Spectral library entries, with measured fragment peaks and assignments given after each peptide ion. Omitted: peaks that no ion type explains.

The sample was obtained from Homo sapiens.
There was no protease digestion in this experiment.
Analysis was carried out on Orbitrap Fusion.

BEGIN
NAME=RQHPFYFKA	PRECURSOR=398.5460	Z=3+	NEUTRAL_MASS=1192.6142
Ion m/z | int | label
110.0709 | 63 | immonium H
120.0807 | 66 | immonium F
136.0757 | 34 | immonium Y
211.6167 | 10 | b3^2
218.1501 | 15 | y2
257.1720 | 14 | a2
268.1405 | 11 | b2-NH3
285.1674 | 29 | b2
333.6774 | 30 | b5^2
365.2180 | 10 | y3
392.8702 | 16 | precursor-NH3^3
394.2308 | 110 | a3
404.2161 | 12 | b3-H2O
405.1999 | 12 | b3-NH3
408.1927 | 16 | int PFY
415.2091 | 18 | b6^2
422.2263 | 200 | b3
488.7439 | 12 | b7^2
528.2814 | 28 | y4
638.3534 | 113 | a5
666.3480 | 27 | b5
675.3511 | 14 | y5
772.4080 | 163 | y6
801.4164 | 18 | a6
829.4114 | 23 | b6
1193.6216 | 999 | precursor
END
Confidence: 99%

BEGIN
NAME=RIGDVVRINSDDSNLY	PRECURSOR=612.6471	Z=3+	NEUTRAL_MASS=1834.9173
Ion m/z | int | label
136.0756 | 37 | immonium Y
182.0812 | 81 | y1
295.1652 | 16 | y2
442.2417 | 42 | b4
541.3110 | 11 | b5
606.9734 | 30 | precursor-NH3^3
640.3770 | 13 | b6
662.3391 | 13 | b12-NH3^2
779.4517 | 14 | b7-NH3
796.4799 | 13 | b7
1023.6034 | 24 | b9
1225.6627 | 88 | b11
1340.6927 | 194 | b12
1409.7134 | 57 | b13-H2O
1427.7239 | 85 | b13
1513.7701 | 92 | a14
1541.7666 | 999 | b14
1626.8542 | 154 | a15
1637.8281 | 59 | b15-NH3
1654.8506 | 764 | b15
END
Confidence: 99%

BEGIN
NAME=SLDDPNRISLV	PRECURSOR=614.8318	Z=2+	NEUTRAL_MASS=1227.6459
Ion m/z | int | label
86.0942 | 42 | immonium L/I
118.0861 | 12 | y1
173.1281 | 233 | a2
201.1231 | 83 | b2
231.1701 | 28 | y2
316.1500 | 15 | b3
318.2028 | 13 | y3
368.2042 | 24 | int PNR
431.1782 | 23 | b4
490.7444 | 15 | b9-H2O^2
499.7471 | 12 | b9^2
568.3218 | 15 | int PNRIS
681.4019 | 13 | int PNRISL
770.3798 | 13 | a7
780.3640 | 17 | b7-H2O
798.3750 | 62 | b7
798.4840 | 264 | y7
883.4614 | 14 | a8
911.4574 | 67 | b8
913.5058 | 48 | y8
980.4797 | 64 | b9-H2O
998.4901 | 119 | b9
1028.5372 | 163 | y9
1083.5787 | 11 | a10
1093.5657 | 98 | b10-H2O
1111.5707 | 178 | b10
1228.6538 | 999 | precursor
END
Confidence: 99%

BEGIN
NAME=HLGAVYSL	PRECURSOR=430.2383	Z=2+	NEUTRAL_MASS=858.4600
Ion m/z | int | label
86.0961 | 700 | immonium L/I
110.0710 | 354 | immonium H
132.1018 | 553 | y1
136.0756 | 911 | immonium Y
143.1180 | 19 | int LG-CO
171.1129 | 39 | int LG
201.1235 | 83 | y2-H2O
219.1338 | 632 | y2
223.1075 | 31 | int YS-CO
223.1554 | 215 | a2
233.0928 | 31 | int YS-H2O
242.1501 | 42 | int LGA
251.1027 | 62 | int YS
251.1503 | 330 | b2
290.1615 | 105 | b3-H2O
308.1718 | 116 | b3
351.2140 | 60 | a4
364.1866 | 50 | y3-H2O
379.2091 | 351 | b4
382.1970 | 61 | y3
450.2824 | 164 | a5
478.2774 | 632 | b5
613.3463 | 107 | a6
623.3286 | 23 | b6-H2O
641.3405 | 999 | b6
700.3783 | 29 | a7
728.3723 | 910 | b7
END
Confidence: 99%

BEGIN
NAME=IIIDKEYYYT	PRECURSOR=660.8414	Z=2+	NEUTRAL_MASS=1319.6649
Ion m/z | int | label
120.0655 | 33 | y1
136.0756 | 195 | immonium Y
199.1807 | 173 | a2
227.1754 | 126 | b2
244.1290 | 15 | int DK
265.1190 | 20 | y2-H2O
283.1291 | 58 | y2
293.1123 | 10 | int EY
299.1394 | 14 | int YY-CO
327.1345 | 10 | int YY
373.1710 | 11 | int DKE
446.1929 | 12 | y3
486.2567 | 25 | int IDKE
536.2358 | 12 | int DKEY
712.4217 | 20 | b6
866.3905 | 14 | y6
875.4885 | 53 | b7
981.4168 | 70 | y7
1038.5496 | 270 | b8
1094.5024 | 383 | y8
1173.6171 | 41 | a9
1201.6128 | 286 | b9
1320.6736 | 999 | precursor
END
Confidence: 99%